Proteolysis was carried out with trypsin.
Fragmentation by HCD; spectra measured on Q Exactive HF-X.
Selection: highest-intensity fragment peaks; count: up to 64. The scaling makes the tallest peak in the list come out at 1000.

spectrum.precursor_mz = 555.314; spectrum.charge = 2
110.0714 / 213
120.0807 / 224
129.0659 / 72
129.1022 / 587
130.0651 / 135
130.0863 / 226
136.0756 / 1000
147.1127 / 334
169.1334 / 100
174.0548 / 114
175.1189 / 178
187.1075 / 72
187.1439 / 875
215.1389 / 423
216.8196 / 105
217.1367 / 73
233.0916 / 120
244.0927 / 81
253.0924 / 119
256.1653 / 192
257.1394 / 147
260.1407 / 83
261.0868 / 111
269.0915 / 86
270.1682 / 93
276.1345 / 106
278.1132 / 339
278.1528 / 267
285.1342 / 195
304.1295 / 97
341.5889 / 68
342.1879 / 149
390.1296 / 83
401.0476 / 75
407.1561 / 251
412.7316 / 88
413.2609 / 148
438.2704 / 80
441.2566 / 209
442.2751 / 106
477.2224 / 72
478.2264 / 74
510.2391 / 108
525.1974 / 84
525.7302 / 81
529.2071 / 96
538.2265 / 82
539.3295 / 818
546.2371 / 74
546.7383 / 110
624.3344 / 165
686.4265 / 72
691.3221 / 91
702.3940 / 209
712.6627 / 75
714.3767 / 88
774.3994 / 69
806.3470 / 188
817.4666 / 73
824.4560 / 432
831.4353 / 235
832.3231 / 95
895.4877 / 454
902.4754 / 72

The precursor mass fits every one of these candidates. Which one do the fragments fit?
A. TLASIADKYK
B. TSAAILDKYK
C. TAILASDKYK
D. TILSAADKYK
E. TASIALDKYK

The answer is A, TLASIADKYK. Count the b and y ions that match: 7 for A, 2 for B, 4 for C, 5 for D and 2 for E.

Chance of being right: 0.99
Fragment ions: y1 147.1127; y3 438.2704; y5 624.3344; y7 824.4560; y7(2+) 412.7316; y8 895.4877; b2 215.1389; y1-H2O 129.1022; y1-NH3 130.0863; a2 187.1439; internal ADKY 478.2264; Imm-Y 136.0756